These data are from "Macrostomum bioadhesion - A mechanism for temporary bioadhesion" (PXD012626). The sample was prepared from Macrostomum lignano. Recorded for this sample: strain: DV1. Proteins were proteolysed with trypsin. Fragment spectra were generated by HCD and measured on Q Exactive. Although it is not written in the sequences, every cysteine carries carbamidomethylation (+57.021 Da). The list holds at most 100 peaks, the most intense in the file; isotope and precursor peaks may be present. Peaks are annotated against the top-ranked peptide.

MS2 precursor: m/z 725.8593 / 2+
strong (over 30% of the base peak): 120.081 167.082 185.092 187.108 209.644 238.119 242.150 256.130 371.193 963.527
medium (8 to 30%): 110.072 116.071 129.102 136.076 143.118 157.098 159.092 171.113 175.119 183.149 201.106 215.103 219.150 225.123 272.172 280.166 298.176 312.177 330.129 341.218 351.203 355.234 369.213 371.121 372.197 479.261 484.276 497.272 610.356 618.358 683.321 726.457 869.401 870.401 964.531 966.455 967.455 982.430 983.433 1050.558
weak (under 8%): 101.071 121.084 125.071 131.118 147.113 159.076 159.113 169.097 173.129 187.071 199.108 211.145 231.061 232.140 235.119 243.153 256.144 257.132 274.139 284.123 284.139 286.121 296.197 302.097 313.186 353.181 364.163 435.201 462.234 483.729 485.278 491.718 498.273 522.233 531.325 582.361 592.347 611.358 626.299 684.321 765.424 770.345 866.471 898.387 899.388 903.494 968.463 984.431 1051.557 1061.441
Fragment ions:
mz,ion
175.12,y1 +R
232.14,y2 +G
531.33,y5 +SVI
618.36,y6 +S
765.42,y7 +F
866.47,y8 +T
963.53,y9 +P
1050.56,y10 +S
215.10,b2 +VD
330.13,b3 +D
187.11,a2
120.08,immonium F
121.08,immonium F 13C
964.53,y9 13C
1051.56,y10 13C
Sequences that fit: {"VDDASPTFSSVIGR": "95%"}
Modifications: none
Chemical formula: C62H99N17O23
Calculated monoisotopic mass: 1449.7100 Da
Matched intensity: 20%
Cleavages seen: 10 of 13
Measured neutral mass: 1449.704 Da
Cleavage: one end was not made by the enzyme